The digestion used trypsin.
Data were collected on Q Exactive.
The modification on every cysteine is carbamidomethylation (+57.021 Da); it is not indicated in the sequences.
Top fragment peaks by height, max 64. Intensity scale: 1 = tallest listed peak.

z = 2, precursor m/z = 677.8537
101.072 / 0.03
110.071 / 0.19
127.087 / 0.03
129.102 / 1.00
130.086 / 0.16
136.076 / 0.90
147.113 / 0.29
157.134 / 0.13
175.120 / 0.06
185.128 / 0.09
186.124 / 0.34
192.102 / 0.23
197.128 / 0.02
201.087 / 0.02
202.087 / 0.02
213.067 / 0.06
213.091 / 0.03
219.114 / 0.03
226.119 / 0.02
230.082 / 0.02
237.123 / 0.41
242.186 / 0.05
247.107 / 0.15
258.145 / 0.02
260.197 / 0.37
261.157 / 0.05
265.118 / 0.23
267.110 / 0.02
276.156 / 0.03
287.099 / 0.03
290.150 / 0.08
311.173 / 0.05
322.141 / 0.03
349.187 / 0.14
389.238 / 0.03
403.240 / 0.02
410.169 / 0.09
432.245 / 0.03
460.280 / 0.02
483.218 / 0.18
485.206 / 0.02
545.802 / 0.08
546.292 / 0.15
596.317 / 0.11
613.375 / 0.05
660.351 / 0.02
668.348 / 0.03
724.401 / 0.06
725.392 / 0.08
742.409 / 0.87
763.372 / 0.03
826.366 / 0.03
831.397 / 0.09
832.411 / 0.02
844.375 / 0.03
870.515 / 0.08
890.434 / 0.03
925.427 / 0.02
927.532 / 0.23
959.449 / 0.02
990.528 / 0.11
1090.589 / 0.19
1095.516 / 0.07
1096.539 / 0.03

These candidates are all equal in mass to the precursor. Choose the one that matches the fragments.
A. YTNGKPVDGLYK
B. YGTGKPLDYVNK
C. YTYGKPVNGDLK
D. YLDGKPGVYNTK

Select C (YTYGKPVNGDLK).

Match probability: 0.99
Assigned peaks: 147.113 [y1], 260.197 [y2], 432.245 [y4], 546.292 [y5], 742.409 [y7], 870.515 [y8], 927.532 [y9], 1090.589 [y10], 545.802 [y10++], 596.317 [y11++], 265.118 [b2], 485.206 [b4], 1095.516 [b10], 129.102 [y1-H2O], 130.086 [y1-NH3], 242.186 [y2-H2O], 724.401 [y7-H2O], 725.392 [y7-NH3], 247.107 [b2-H2O], 410.169 [b3-H2O], 237.123 [a2], 186.124 [internal GK], 197.128 [internal PV], 287.099 [internal NGD], 311.173 [internal PVN], 322.141 [internal TYG], 349.187 [internal YGK], 483.218 [internal PVNGD], 136.076 [imm(Y)]